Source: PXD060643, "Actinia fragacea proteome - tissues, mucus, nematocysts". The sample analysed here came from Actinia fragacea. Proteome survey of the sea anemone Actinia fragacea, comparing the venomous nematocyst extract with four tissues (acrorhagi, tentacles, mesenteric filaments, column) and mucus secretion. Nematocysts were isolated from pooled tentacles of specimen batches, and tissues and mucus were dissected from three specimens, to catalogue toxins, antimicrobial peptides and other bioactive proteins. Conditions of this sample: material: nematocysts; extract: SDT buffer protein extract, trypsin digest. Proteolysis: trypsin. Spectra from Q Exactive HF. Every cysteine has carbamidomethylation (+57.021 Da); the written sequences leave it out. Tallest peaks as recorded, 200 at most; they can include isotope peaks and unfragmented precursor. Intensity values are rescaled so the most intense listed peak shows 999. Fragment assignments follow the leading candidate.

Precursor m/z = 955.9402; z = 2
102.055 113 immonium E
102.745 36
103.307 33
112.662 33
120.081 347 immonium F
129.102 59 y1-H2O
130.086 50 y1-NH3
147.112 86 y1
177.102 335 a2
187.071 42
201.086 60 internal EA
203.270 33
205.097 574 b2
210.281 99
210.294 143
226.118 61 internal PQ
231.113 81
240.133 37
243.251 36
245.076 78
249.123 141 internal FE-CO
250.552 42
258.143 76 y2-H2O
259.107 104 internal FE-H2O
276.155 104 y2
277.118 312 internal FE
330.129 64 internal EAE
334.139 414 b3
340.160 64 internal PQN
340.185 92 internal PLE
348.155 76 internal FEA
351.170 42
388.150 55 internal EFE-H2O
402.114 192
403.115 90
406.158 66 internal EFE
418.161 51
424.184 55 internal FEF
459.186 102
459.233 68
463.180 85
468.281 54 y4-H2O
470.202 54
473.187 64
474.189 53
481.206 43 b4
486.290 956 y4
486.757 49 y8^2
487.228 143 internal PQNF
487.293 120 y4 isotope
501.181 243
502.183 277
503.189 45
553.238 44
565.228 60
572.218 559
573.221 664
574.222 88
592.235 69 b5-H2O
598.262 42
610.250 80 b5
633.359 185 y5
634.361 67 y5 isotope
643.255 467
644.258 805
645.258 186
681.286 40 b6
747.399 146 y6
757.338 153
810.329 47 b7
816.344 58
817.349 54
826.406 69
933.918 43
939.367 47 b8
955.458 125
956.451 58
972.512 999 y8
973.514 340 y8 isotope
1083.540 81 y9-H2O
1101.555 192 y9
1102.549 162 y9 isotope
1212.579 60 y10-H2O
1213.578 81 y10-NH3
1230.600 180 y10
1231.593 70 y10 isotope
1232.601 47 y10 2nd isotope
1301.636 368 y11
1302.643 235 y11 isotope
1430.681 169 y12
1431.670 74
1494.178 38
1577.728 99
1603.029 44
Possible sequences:
- GFEFEAEEPQNFPLEK (confidence 99%)
Formula: C88H123N19O29 | Calculated monoisotopic mass: 1909.8734 Da | Error: -4.0 ppm | Explained intensity: 59% | Bond coverage: 12 of 15 | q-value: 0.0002 | Source protein: Sodium/potassium-transporting ATPase subunit alpha (LOC116297980, A0A6P8IAD9) | Precursor neutral mass: 1909.866 Da | Residues the ladder does not order: G1-F2, P9-Q10, P13-L14